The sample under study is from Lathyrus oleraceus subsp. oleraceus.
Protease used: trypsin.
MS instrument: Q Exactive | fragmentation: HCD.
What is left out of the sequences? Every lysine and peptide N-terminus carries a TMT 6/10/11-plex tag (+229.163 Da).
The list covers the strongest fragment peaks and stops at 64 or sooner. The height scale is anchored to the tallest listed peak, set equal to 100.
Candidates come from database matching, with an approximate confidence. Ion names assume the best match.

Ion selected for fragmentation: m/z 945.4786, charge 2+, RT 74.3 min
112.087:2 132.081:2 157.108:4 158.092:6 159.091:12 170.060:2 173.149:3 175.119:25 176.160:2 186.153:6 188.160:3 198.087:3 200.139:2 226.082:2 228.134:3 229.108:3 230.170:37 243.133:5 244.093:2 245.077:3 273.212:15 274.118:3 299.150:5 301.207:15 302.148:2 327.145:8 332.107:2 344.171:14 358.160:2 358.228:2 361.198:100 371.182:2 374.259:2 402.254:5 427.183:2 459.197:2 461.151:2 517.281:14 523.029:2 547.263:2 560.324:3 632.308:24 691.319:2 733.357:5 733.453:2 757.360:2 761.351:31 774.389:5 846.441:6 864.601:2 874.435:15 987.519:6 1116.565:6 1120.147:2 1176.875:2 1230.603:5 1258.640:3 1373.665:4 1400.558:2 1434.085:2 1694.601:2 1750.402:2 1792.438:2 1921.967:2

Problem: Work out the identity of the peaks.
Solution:
| m/z | ion |
|---|---|
| 112.09 | imm. R-NH3 |
| 157.11 | y(1)-H2O |
| 158.09 | y(1)-NH3 |
| 159.09 | imm. W |
| 175.12 | y(1) |
| 200.14 | int. NI-CO |
| 226.08 | int. EN-H2O |
| 228.13 | int. NI |
| 230.17 | cleaved tag |
| 243.13 | int. EI |
| 244.09 | int. EN |
| 245.08 | int. DE |
| 273.21 | a(1) |
| 301.21 | b(1) |
| 332.11 | int. TDD |
| 344.17 | y(2)-NH3 |
| 358.16 | int. DEI |
| 361.20 | y(2) |
| 374.26 | a(2) |
| 402.25 | b(2) |
| 459.20 | y(3)-NH3 |
| 461.15 | int. TDDE |
| 517.28 | b(3) |
| 547.26 | y(4) |
| 632.31 | b(4) |
| 733.36 | a(5) |
| 757.36 | y(6)-NH3 |
| 761.35 | b(5) |
| 774.39 | y(6) |
| 846.44 | a(6) |
| 874.44 | b(6) |
| 987.52 | b(7) |
| 1116.57 | b(8) |
| 1230.60 | b(9) |
| 1258.64 | y(10) |
| 1373.67 | y(11) |

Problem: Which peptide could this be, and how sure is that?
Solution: ATDDEILENIADWR
Chance of being right: 99%
Close rivals: none found

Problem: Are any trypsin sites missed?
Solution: Missed cleavages: none.

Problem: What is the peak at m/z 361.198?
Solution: The peak at m/z 361.198 is the ion y(2), which here means the last 2 residues (WR), charge 1+.

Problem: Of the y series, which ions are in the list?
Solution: y1, y2, y4, y6, y10 and y11.